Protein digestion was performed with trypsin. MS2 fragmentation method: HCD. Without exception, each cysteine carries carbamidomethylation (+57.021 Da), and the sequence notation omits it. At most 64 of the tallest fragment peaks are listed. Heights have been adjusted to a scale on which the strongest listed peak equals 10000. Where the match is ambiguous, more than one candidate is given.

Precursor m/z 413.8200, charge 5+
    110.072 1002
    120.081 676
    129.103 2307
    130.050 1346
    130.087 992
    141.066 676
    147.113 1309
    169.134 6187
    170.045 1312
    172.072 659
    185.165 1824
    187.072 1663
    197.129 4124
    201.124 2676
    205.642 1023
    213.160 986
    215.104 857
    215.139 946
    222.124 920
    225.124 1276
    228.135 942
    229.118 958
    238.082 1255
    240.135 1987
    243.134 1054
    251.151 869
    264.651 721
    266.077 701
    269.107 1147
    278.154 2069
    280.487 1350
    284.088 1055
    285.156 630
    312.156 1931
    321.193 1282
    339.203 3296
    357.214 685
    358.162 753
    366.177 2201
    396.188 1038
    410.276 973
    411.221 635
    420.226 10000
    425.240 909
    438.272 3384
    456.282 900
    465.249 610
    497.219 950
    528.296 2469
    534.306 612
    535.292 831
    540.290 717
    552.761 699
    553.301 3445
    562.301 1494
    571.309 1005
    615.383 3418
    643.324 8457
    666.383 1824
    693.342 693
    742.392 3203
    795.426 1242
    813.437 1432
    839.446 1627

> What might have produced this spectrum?
EKVVDIELNGEPVDLHMK
Estimated probability: 99%
Competing matches: -

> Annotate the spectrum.
imm. H = 110.072; y1-H2O = 129.103; y1-NH3 = 130.087; y1 = 147.113; int. PV-CO = 169.134; int. NG = 172.072; int. GE = 187.072; int. PV = 197.129; int. DI-CO = 201.124; int. VD = 215.104; int. IE-CO = 215.139; int. IE-H2O = 225.124; int. LN = 228.135; int. DI = 229.118; b2-H2O = 240.135; int. IE = 243.134; int. LH = 251.151; y4^2 = 264.651; int. HM = 269.107; y2 = 278.154; y7^3 = 280.487; int. LNG = 285.156; int. PVD = 312.156; b3-H2O = 339.203; b3 = 357.214; int. DIE = 358.162; int. DLH = 366.177; y7-H2O^2 = 411.221; y7^2 = 420.226; int. PVDL = 425.240; b4-H2O = 438.272; b4 = 456.282; int. VDLH = 465.249; int. DLHM = 497.219; y4 = 528.296; b10-H2O^2 = 540.290; b5-H2O = 553.301; int. PVDLH = 562.301; b5 = 571.309; y5 = 643.324; b6-H2O = 666.383; int. PVDLHM = 693.342; y6 = 742.392; b7-H2O = 795.426; b7 = 813.437; y7 = 839.446

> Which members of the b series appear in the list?
b3, b4, b5 and b7.